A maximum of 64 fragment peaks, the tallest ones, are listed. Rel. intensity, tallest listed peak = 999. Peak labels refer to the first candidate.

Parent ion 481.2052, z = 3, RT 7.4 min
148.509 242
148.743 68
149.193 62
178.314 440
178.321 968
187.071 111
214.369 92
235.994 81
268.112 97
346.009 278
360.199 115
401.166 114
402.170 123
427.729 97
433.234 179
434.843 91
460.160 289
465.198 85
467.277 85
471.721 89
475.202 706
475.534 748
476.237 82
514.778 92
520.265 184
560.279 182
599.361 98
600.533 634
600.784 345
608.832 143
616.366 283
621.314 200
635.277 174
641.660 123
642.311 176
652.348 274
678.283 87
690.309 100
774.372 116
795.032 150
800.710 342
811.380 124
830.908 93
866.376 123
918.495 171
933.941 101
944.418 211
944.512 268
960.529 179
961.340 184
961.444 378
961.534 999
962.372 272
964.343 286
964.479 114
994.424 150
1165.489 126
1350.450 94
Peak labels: 635.277 y12^2+, 866.376 z9, 678.283 c6, 994.424 c10, 1165.489 c12 +NG, 401.166 b8-H2O^2+, 475.202 precursor-H2O^3+, 475.534 precursor-NH3^3+
Sequence: GDSYHTTGGTNGM[Oxidation]K
How sure: 0.90
Chemical formula: C57H88N18O24S
Error: -0.1 ppm
Matched intensity: 17%
Backbone bonds with an ion: 5 of 13

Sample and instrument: Recorded for this sample: organism: Homo sapiens; method: Orbitrap Fusion Lumos, trypsin digest, EThcD. The digestion used trypsin. The method of fragmentation was EThcD.